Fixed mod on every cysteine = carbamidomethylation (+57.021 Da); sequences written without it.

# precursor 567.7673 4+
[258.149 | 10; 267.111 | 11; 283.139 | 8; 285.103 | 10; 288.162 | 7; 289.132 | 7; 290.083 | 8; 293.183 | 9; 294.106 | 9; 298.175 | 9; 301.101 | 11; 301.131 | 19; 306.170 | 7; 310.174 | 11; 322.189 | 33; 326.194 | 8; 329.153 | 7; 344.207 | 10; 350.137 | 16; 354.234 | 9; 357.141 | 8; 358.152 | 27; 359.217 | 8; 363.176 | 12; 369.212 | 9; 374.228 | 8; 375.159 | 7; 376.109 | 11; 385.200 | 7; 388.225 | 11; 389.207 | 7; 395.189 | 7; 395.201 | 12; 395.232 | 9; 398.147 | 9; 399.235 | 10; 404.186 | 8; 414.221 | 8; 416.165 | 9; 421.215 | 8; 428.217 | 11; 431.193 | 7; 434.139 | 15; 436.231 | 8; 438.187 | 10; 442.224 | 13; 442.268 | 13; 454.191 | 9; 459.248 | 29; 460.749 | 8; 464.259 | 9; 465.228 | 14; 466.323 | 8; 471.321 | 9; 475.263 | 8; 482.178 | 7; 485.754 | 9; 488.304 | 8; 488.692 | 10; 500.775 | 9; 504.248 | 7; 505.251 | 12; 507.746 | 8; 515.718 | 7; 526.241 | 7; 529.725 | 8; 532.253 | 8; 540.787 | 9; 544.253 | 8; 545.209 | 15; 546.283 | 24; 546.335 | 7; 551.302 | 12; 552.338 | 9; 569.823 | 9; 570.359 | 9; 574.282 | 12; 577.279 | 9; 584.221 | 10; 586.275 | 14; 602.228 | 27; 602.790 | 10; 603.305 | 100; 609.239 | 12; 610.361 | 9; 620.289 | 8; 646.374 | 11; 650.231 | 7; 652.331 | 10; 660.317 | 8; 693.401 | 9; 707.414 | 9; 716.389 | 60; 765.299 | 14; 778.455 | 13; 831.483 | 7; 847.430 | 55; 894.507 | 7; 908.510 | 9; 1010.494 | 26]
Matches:
#1 TVPASCEGYVGHYMLGSHFR 99%
Chemical formula: C100H146N28O29S2
Cleavages seen: 12 of 19
From protein: Stem 28 kDa glycoprotein (LOC123449954, A0A8I6YBA2)
Residues: 80-99
Organism: Hordeum vulgare
Peak identities: 298.175 = b3 | 322.189 = y2 | 350.137 = internal EGY | 358.152 = internal GHY | 369.212 = b4 | 416.165 = internal PASC | 434.139 = internal SCEG | 442.224 = y3-NH3 | 459.248 = y3 | 545.209 = internal PASCE | 546.283 = y4 | 574.282 = y9++ | 586.275 = y5-NH3 | 602.228 = internal PASCEG | 602.790 = y10++ | 603.305 = y5 | 652.331 = y11++ | 716.389 = y6 | 847.430 = y7 | 1010.494 = y8

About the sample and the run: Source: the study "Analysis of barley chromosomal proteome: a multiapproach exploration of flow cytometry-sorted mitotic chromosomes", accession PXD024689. Source organism: Hordeum vulgare. The sample: strain: Morex. Protease used: trypsin. The spectra were recorded on maXis.